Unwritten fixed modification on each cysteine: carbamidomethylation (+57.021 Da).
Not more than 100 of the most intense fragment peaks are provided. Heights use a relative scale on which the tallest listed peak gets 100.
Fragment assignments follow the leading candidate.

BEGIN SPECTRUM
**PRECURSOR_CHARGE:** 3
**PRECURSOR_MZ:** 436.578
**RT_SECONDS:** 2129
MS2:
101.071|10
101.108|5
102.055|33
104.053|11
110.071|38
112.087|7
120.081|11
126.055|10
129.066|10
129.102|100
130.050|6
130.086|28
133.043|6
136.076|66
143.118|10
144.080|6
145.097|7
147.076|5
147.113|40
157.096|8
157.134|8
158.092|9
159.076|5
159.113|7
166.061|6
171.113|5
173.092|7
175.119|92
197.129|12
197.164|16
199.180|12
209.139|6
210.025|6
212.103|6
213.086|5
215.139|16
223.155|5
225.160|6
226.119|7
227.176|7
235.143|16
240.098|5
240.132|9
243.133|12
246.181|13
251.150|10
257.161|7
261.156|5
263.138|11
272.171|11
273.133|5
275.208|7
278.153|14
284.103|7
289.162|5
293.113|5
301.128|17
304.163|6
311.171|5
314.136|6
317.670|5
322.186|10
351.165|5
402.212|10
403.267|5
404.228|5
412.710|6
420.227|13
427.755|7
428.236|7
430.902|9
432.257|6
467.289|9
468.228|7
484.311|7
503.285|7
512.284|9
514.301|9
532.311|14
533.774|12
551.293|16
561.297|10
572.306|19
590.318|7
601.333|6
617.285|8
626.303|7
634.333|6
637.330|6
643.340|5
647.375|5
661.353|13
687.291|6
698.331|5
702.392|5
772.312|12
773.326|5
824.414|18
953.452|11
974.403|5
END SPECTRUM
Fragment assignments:
y1 +K: 147.11
y2 +K: 275.21
y3 +Q: 403.27
y4 +E: 532.31
y5 +E: 661.35
y6 +Y: 824.41
y6++: 412.71
y7 +E: 953.45
y8++ +L: 533.77
y9++ +I: 590.32
b4: 484.31
b5 +Y: 647.38
y1-H2O: 129.10
y1-NH3: 130.09
y4-H2O: 514.30
y5-H2O: 643.34
y7-H2O++: 468.23
b2-NH3: 225.16
b4-NH3: 467.29
b9-H2O++: 572.31
a1: 101.11
precursor-NH3+++: 430.90
imm. Q: 101.07
imm. E: 102.06
imm. Y: 136.08
Putative peptide: KILEYEEQKK, firm
Chemical formula: C59H98N14O19 | Monoisotopic mass: 1306.7133 Da | Share of listed intensity explained: 38% | Backbone bonds with an ion: 9 of 9 | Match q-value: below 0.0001 | Protein: DENN domain-containing protein 2D (Dennd2d, Q91VV4) | Stretches of unproven order: none

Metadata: Organism(s): Mus musculus. Recorded for this sample: genotype: wild type; material: spleen; extract: integral membrane fraction (carbonate-extracted); time: adult. Cleaved with trypsin.